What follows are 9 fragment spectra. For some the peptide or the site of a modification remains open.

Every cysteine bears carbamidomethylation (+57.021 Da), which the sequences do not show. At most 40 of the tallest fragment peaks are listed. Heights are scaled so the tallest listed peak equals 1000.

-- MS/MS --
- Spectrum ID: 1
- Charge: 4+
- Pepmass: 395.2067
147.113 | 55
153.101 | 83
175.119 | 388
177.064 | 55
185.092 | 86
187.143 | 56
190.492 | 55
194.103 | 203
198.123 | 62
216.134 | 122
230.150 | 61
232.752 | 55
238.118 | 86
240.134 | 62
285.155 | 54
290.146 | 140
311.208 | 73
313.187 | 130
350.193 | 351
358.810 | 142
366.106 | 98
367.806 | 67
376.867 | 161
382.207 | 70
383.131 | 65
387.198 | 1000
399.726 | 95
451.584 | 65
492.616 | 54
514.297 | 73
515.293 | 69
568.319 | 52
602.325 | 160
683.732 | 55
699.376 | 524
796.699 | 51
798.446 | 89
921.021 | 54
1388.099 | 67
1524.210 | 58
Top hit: KSS[+79.9663]PATKVPSKPDR - fairly confident, 95%
Chemical formula: C64H113N20O24P
Monoisotopic mass: 1576.7974 Da
Precursor error: +0.2 ppm
Share of listed intensity explained: 73%
Labelled peaks:
| m/z | ion |
|---|---|
| 387.198 | y3 |
| 699.376 | y6 |
| 175.119 | y1 |
| 350.193 | y6++ |
| 194.103 | y3++ |
| 602.325 | y5 |
| 290.146 | y2 |
| 313.187 | int. PSK |
| 216.134 | b2 |
| 366.106 | b3-NH3 |
| 399.726 | y7++ |
| 798.446 | y7 |
| 185.092 | int. PS |
| 514.297 | y9++ |
| 382.207 | b4-H3PO4 |
| 515.293 | y4 |
| 383.131 | b3 |
| 198.123 | b2-H2O |
| 230.150 | int. TK |
| 285.155 | b3-H3PO4 |

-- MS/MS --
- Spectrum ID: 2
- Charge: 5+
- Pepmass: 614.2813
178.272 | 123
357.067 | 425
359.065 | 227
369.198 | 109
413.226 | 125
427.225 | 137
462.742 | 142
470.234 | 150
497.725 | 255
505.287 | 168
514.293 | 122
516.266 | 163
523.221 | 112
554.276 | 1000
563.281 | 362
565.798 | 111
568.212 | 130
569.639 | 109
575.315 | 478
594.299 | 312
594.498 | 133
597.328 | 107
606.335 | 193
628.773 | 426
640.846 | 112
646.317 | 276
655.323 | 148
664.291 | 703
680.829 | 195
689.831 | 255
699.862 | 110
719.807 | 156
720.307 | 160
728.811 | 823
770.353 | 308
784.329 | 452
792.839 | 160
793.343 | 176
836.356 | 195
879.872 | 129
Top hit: not identified

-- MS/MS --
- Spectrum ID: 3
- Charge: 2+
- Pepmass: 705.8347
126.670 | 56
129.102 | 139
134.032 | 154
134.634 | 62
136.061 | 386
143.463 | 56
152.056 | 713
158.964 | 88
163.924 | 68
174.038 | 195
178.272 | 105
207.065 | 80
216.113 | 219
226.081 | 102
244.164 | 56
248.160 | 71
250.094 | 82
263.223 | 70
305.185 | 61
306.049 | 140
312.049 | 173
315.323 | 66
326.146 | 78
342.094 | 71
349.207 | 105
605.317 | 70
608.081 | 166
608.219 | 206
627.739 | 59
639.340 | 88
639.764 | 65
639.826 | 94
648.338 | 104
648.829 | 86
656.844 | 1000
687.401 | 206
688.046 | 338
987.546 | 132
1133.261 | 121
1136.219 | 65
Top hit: no confident match

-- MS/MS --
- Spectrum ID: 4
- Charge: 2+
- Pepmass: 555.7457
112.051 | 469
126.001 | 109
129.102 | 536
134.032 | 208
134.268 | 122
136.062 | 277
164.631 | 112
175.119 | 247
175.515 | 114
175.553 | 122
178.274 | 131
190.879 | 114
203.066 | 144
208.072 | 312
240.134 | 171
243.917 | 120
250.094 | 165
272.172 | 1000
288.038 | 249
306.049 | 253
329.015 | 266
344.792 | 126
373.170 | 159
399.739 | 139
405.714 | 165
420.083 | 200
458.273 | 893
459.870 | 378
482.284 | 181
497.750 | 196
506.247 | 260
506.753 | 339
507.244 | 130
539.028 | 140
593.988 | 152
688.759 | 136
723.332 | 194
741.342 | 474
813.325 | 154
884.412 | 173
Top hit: KEDTPST[+79.9663]PR - leaning, 65%; alternatively KEDT[+79.9663]PSTPR - doubtful, 20%; alternatively KEDTPS[+79.9663]TPR - doubtful, 10%
Labelled peaks (top candidate):
| m/z | ion |
|---|---|
| 272.172 | y2 |
| 741.342 | b7-H3PO4 |
| 506.753 | parent-H3PO4++ |
| 175.119 | y1 |
| 884.412 | y8-H3PO4 |
| 240.134 | b2-H2O |
| 373.170 | b3 |

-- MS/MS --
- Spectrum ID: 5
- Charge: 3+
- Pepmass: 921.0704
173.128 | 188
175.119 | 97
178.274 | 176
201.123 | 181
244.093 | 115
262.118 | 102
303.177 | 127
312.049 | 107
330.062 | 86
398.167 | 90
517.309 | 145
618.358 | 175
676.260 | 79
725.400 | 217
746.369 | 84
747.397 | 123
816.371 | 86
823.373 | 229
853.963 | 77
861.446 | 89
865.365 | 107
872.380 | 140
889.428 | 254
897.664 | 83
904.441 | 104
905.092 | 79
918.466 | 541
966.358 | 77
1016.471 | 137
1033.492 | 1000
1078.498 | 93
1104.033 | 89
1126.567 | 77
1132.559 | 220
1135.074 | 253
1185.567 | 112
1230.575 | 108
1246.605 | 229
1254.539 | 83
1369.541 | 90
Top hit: unidentified

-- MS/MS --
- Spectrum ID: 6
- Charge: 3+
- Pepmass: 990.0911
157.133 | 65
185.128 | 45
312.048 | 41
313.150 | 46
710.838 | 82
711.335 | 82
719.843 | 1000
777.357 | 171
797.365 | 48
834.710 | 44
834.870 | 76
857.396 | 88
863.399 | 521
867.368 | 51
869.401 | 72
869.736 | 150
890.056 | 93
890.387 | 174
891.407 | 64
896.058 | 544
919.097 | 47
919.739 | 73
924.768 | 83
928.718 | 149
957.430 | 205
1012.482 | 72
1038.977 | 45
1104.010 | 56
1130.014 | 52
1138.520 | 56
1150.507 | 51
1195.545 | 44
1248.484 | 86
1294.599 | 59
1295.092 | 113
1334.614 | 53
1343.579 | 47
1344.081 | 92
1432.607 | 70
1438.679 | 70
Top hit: unassigned

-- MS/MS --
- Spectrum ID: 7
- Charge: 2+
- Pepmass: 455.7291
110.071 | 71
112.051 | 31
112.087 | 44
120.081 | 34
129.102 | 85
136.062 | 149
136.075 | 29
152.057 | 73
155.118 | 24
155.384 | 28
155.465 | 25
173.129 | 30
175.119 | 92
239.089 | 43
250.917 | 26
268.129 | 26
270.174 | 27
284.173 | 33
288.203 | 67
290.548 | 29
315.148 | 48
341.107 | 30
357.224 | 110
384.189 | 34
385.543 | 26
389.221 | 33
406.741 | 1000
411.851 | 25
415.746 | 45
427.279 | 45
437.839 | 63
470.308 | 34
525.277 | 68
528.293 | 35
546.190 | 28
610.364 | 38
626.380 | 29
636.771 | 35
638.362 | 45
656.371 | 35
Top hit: DIARS[+79.9663]IR - confident, 99%
Chemical formula: C34H64N13O14P
Monoisotopic mass: 909.4433 Da
Precursor error: +0.3 ppm
Share of listed intensity explained: 53%
Labelled peaks:
| m/z | ion |
|---|---|
| 406.741 | parent-H3PO4++ |
| 357.224 | y3-H3PO4 |
| 175.119 | y1 |
| 525.277 | b5-H3PO4 |
| 288.203 | y2 |
| 638.362 | b6-H3PO4 |
| 112.087 | immonium R-NH3 |
| 389.221 | y6-H2O++ |

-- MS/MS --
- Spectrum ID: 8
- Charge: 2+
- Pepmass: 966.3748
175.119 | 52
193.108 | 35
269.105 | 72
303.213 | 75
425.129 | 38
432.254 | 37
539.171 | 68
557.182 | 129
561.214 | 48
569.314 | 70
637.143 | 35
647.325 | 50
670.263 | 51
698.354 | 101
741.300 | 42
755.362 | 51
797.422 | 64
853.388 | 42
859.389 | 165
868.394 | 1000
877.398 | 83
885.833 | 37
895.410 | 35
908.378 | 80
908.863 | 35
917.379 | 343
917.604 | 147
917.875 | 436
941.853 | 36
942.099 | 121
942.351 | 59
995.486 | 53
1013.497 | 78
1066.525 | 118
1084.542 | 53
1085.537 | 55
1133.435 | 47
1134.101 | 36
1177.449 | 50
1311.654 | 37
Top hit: [+42.0106]-S[+79.9663]DSEGGLAS[+79.9663]EVEHEKR - fairly confident, 90%; alternatively [+42.0106]-S[+79.9663]DS[+79.9663]EGGLASEVEHEKR - doubtful, 5%
Chemical formula: C71H116N22O37P2
Monoisotopic mass: 1930.7347 Da
Precursor error: +0.2 ppm
Share of listed intensity explained: 41%
Labelled peaks (top candidate):
| m/z | ion |
|---|---|
| 917.875 | parent-H3PO4++ isotope |
| 917.379 | parent-H3PO4++ |
| 557.182 | b6-H3PO4 |
| 1066.525 | y9-H3PO4 |
| 698.354 | y5 |
| 303.213 | y2 |
| 569.314 | y4 |
| 797.422 | y6 |
| 995.486 | y8-H3PO4 |
| 175.119 | y1 |
| 755.362 | y14-H3PO4++ |
| 670.263 | b7-H3PO4 |
| 647.325 | y12-H3PO4++ |
| 741.300 | b8-H3PO4 |
| 432.254 | y3 |
| 637.143 | b6-H2O |

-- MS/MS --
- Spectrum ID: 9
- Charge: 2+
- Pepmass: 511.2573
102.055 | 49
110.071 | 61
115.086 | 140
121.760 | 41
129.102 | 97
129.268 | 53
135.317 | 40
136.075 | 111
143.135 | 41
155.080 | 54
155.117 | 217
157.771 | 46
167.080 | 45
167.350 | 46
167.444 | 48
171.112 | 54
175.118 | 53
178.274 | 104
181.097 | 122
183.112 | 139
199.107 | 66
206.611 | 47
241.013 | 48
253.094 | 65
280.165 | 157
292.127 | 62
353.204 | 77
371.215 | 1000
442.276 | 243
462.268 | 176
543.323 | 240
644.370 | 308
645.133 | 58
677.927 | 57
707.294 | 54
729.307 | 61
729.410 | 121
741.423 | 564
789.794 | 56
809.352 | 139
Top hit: S[+79.9663]LPTTPGIR - confident, 99%
Chemical formula: C41H73N12O16P
Monoisotopic mass: 1020.5005 Da
Precursor error: -0.5 ppm
Share of listed intensity explained: 63%
Labelled peaks:
| m/z | ion |
|---|---|
| 371.215 | y7++ |
| 741.423 | y7 |
| 644.370 | y6 |
| 442.276 | y4 |
| 543.323 | y5 |
| 462.268 | parent-H3PO4++ |
| 280.165 | b3-H3PO4 |
| 183.112 | b2-H3PO4 |
| 181.097 | int. PT-H2O |
| 199.107 | int. PT |
| 253.094 | a2 |
| 155.080 | int. PG |
| 171.112 | int. GI |
| 175.118 | y1 |

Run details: Species listed for the study: Saccharomyces cerevisiae and Homo sapiens. Spectrometer: Orbitrap Fusion Lumos.